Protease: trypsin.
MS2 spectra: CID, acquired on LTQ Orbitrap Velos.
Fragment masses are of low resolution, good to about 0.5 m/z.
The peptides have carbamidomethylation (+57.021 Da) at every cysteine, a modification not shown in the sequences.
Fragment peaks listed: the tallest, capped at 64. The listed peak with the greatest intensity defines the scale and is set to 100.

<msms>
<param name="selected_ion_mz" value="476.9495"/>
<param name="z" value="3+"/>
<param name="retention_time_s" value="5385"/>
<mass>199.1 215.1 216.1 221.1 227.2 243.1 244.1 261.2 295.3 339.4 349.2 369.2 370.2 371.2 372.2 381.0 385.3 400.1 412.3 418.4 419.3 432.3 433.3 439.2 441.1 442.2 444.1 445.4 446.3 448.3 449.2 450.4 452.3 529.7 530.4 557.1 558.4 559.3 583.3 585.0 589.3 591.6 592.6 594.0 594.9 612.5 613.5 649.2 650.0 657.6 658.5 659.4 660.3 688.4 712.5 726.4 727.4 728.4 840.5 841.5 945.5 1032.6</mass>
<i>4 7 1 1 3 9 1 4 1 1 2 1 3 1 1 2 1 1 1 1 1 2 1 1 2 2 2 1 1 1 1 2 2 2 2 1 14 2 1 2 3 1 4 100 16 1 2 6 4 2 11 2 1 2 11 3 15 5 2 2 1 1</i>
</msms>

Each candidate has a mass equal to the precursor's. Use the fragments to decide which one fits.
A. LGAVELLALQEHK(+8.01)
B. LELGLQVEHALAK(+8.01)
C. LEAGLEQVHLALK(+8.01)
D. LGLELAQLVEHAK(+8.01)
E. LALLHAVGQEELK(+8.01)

Select C (LEAGLEQVHLALK(+8.01)). Matched b and y ions: 3 for A, 5 for B, 14 for C, 3 for D and 5 for E.

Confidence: 99%
Peaks accounted for: y4 452.3, y5 +H 589.3, y9^2 529.7, y10^2 +G 558.4, y11^2 +A 594.0, y12^2 +E 658.5, b2 +LE 243.1, a2 215.1